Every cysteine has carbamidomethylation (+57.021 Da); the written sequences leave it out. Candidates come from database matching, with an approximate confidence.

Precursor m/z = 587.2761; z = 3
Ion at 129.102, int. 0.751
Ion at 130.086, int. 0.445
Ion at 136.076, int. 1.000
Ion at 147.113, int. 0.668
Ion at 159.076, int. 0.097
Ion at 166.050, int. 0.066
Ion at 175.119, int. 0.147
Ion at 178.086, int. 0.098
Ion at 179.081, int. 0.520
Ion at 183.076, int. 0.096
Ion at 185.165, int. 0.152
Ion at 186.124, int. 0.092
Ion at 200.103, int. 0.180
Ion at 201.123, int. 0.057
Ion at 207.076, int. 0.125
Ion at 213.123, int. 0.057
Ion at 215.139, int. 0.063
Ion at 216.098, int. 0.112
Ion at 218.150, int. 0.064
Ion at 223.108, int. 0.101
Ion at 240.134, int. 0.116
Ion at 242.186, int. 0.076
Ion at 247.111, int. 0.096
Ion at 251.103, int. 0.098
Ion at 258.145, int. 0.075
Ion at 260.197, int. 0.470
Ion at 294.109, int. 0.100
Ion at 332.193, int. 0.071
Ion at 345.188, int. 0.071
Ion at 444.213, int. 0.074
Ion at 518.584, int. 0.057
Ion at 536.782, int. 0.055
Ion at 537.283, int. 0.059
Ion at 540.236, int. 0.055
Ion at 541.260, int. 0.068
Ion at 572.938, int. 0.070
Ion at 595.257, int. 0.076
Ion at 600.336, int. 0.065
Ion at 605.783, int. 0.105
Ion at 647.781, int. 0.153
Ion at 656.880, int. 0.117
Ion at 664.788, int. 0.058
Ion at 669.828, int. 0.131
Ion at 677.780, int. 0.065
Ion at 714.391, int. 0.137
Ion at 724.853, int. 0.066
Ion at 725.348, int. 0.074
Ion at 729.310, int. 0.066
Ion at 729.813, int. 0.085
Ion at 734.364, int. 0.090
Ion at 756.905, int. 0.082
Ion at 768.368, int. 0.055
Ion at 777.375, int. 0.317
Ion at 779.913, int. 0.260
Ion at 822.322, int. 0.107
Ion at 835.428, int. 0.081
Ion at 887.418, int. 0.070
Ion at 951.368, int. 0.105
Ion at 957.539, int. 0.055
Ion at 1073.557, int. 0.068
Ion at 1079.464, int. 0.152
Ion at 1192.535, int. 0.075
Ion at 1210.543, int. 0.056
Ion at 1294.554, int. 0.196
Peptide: [Carbamyl]-YSQKEDRYEEEIK (high)
Modifications: carbamylation on the N-terminus | Chemical formula: C75H114N20O29 | Calculated mass: 1758.8061 Da | Share of listed intensity explained: 58% | Bond coverage: 7 of 12 | Protein: Tropomyosin alpha-1 chain (TPM1, P09493) | Location: 214-226 | Species: Homo sapiens | Residues whose order the peaks leave open: D6-E11
Annotated peaks: 129.102 (y1-H2O) | 130.086 (y1-NH3) | 136.076 (Y immonium) | 147.113 (y1) | 179.081 (a1) | 207.076 (b1) | 216.098 (internal SQ) | 240.134 (internal KE-H2O) | 242.186 (y2-H2O) | 258.145 (internal KE) | 260.197 (y2) | 294.109 (b2) | 518.584 (y12+++) | 541.260 (y8++) | 605.783 (y9++) | 669.828 (y10++) | 677.780 (b10-NH3++) | 724.853 (y11-H2O++) | 725.348 (y11-NH3++) | 768.368 (y12-H2O++) | 777.375 (y12++) | 1192.535 (y9-H2O)

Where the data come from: The sample originates from Homo sapiens. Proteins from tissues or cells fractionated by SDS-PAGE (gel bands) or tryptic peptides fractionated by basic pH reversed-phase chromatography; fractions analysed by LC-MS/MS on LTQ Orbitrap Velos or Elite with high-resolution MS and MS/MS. The sample: clinical group: histologically normal; time: adult; material: gallbladder; extract: basic reversed-phase peptide fractionation; method: basic reversed-phase fractionation, LTQ Orbitrap Elite; fraction: 09. The proteins had been digested by trypsin. Fragmentation | HCD.